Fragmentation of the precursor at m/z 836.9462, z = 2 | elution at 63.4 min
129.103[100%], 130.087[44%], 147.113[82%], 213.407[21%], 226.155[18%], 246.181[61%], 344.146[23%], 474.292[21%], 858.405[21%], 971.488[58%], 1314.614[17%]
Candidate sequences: {"KPADDM[Oxidation]AIIVEDLVK": "99%"}
PTMs: oxidation on M6
Formula: C73H125N17O25S
Calculated monoisotopic mass: 1671.8753 Da
Error: +1.5 ppm
Intensity explained: 95%
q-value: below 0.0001
Peaks accounted for:
* 129.103 = y1-H2O
* 130.087 = y1-NH3
* 147.113 = y1
* 226.155 = b2
* 246.181 = y2
* 344.146 = internal VED
* 474.292 = y4
* 858.405 = b8
* 971.488 = b9
* 1314.614 = b12

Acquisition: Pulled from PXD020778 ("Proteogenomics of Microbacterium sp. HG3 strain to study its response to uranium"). Organism(s): Microbacterium sp. Protein cleavage by trypsin. The peptides were measured on Q Exactive HF.